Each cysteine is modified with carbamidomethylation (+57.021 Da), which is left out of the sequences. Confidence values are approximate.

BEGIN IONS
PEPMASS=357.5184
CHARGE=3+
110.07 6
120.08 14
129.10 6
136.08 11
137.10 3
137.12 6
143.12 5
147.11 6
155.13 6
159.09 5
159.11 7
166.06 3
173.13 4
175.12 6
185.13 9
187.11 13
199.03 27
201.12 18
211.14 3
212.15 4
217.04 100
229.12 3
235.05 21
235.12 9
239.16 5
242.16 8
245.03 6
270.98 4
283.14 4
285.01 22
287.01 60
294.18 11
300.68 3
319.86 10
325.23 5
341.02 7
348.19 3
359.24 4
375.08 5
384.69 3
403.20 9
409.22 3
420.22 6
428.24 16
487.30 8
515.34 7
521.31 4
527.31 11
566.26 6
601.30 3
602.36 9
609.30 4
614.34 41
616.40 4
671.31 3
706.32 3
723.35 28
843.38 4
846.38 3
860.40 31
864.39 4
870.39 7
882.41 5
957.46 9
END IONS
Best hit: IPHNNFYR[Label:13C(6)15N(4)]
Probability correct: 75%
Fragment ions: 110.07 = immonium H | 120.08 = immonium F | 136.08 = immonium Y | 185.13 = y_1 | 211.14 = b_2 | 348.19 = y_2 | 609.30 = y_4 | 843.38 = y_6-NH3 | 860.40 = y_6 | 957.46 = y_7

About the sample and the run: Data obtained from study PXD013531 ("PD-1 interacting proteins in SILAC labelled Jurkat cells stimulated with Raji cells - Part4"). Source species: Homo sapiens. Recorded for this sample: strain: Jurkat T cells with heavy-labelled Raji B cells; material: PD-1-OST affinity-purified complexes from cell lysate; extract: Strep-Tactin affinity purification. Digest: trypsin. The experiment used Orbitrap Fusion Lumos as its mass spectrometer. The peak lists were processed by MaxQuant, which moves fragments of known charge to their 1+ m/z.